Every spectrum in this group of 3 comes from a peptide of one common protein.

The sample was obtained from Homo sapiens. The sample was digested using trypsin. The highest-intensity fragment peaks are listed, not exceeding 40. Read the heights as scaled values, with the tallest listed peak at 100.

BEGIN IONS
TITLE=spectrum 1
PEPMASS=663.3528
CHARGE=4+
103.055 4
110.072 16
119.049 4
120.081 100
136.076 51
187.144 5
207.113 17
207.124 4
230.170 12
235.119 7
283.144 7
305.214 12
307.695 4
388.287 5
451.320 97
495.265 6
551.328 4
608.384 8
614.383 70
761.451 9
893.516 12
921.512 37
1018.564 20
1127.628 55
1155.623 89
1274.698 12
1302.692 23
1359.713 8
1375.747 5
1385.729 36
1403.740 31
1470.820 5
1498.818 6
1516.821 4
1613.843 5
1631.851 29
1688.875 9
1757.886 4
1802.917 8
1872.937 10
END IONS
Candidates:
- (tmtpro)-FRPSEPHFTLDGNSFYK(tmtpro), 0.99
Peak identities: imm. F at 120.08 | y1 at 451.32 | b7 at 1155.62 | y2 at 614.38 | a7 at 1127.63 | imm. Y at 136.08 | b5 at 921.51 | b9-H2O at 1385.73 | b9 at 1403.74 | b11 at 1631.85 | b8 at 1302.69 | b6 at 1018.56 | imm. H at 110.07 | a8 at 1274.70 | a5 at 893.52 | whole tag at 305.21 | b14-NH3 at 1872.94 | y3 at 761.45 | b12 at 1688.88 | b2 at 608.38 | b13 at 1802.92 | PH internal at 235.12 | b10-H2O at 1498.82 | b11-H2O at 1613.84 | a9 at 1375.75 | b10 at 1516.82 | PH-CO internal at 207.12 | y2^2 at 307.70

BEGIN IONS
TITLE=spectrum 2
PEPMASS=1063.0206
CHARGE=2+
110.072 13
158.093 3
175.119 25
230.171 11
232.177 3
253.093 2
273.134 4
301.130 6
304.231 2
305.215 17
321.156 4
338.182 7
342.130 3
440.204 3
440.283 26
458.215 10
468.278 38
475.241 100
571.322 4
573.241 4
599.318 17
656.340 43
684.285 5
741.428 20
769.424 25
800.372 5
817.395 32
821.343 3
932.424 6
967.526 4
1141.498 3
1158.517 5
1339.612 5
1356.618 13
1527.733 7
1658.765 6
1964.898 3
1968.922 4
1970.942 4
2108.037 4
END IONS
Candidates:
- (tmtpro)-YMGLPTPEDNLDHYR, 0.99
Peak identities: y3 at 475.24 | b3 at 656.34 | b1 at 468.28 | y6 at 817.40 | a1 at 440.28 | y1 at 175.12 | b4 at 769.42 | a4 at 741.43 | b2 at 599.32 | whole tag at 305.22 | y11 at 1356.62 | imm. H at 110.07 | y3-NH3 at 458.22 | y2 at 338.18 | y7 at 932.42 | HY internal at 301.13 | y9 at 1158.52 | y6-NH3 at 800.37 | PEDNLD internal at 684.29 | y4-NH3 at 573.24 | y2-NH3 at 321.16 | a2 at 571.32 | HY-CO internal at 273.13 | b6 at 967.53 | PED internal at 342.13 | y9-NH3 at 1141.50 | y1-NH3 at 158.09 | DH internal at 253.09

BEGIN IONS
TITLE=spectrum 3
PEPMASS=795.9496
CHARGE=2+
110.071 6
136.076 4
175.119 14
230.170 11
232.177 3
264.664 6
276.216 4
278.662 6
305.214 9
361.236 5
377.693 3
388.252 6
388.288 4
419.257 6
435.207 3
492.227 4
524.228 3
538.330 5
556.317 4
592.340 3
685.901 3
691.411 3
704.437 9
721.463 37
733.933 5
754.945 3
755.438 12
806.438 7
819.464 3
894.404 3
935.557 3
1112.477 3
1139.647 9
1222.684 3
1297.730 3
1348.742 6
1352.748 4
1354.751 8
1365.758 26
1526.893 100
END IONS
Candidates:
- (tmtpro)-M(ox)GFVDNK(tmtpro)R, 0.98
Peak identities: y3 at 721.46 | y1 at 175.12 | y3-NH3 at 704.44 | whole tag at 305.21 | y7 at 1139.65 | b5-CH4SO at 806.44 | b3-CH4SO at 592.34 | y4-NH3 at 819.46 | b4-CH4SO at 691.41 | y5 at 935.56

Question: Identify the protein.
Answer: Dipeptidyl peptidase 4 (DPP4, P27487).

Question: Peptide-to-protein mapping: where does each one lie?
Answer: FRPSEPHFTLDGNSFYK (357-373), MGFVDNKR (616-623), YMGLPTPEDNLDHYR (670-684).

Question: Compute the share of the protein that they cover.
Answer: Covered: 40 of 766 residues = 5%.